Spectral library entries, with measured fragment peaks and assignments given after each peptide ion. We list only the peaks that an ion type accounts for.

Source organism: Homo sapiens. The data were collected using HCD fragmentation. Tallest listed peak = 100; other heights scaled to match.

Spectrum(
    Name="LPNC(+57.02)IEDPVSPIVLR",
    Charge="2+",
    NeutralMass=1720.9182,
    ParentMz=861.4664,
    ms2={133.043: (3, "C(cam) immonium"), 175.119: (15, "y1"), 183.149: (17, "a2"), 184.108: (3, "internal PN-28"), 211.144: (13, "b2"), 212.103: (18, "internal PN"), 246.127: (8, "internal C(+57.02)I-28"), 274.122: (3, "internal C(+57.02)I"), 275.081: (9, "internal NC(+57.02)"), 288.202: (5, "y2"), 298.176: (2, "internal SPI"), 308.161: (3, "b3-17"), 310.213: (3, "internal PIV"), 325.185: (5, "b3"), 372.134: (24, "internal PNC(+57.02)"), 387.271: (3, "y3"), 388.166: (4, "internal NC(+57.02)I"), 457.224: (8, "a4"), 485.217: (14, "b4"), 518.192: (3, "internal C(+57.02)IED"), 597.408: (11, "y5"), 614.260: (4, "internal PNC(+57.02)IE"), 684.441: (12, "y6"), 729.288: (6, "internal PNC(+57.02)IED"), 783.509: (2, "y7"), 804.927: (3, "y14^2"), 842.372: (4, "b7"), 880.561: (100, "y8"), 995.588: (15, "y9"), 1106.619: (3, "y10-18"), 1124.631: (24, "y10"), 1237.719: (8, "y11"), 1397.744: (5, "y12"), 1511.786: (5, "y13")}
)
Reliability: 0.99